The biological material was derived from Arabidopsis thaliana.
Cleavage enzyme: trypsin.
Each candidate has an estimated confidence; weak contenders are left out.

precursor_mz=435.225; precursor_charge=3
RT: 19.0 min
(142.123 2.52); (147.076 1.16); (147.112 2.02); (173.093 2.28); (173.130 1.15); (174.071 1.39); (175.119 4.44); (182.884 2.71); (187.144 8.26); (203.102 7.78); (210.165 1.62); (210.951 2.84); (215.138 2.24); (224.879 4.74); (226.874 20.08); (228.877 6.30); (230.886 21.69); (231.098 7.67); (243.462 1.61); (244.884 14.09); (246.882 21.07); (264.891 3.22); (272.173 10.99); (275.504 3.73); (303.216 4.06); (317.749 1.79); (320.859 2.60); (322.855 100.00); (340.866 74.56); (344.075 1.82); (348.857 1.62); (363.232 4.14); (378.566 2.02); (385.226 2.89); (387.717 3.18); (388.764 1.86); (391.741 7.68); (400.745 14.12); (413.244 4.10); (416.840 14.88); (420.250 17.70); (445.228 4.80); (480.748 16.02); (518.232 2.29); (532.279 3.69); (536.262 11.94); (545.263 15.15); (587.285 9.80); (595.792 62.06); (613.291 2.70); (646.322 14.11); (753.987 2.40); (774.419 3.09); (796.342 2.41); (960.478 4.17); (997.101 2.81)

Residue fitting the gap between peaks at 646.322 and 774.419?
They sit 128.097 apart, and that matches lysine (K) (residue mass 128.095).

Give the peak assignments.
- y1 +K, 147.11
- y2 +R, 303.22
- y4 +ND, 532.28
- y5 +N, 646.32
- y6 +K, 774.42
- y6(2+), 387.72
- y7(2+) +D, 445.23
- y8 +A, 960.48
- y8(2+), 480.75
- y9(2+) +E, 545.26
- y10(2+) +T, 595.79
- b2 +IT, 215.14
- y9-18(2+), 536.26
- y10-17(2+), 587.29
- a2, 187.14

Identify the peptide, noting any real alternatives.
1. ITEADKNNDRK (prob. 99%)

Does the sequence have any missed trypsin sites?
Cleavage did not occur after K6 and R10; the total is 2.

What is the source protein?
Large ribosomal subunit protein mL46 (Q9MA21), residues 109 to 119; number of other genes with the same peptide: 2.

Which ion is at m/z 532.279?
m/z 532.279 is identified as y4, representing the last 4 residues (NDRK), charge 1+.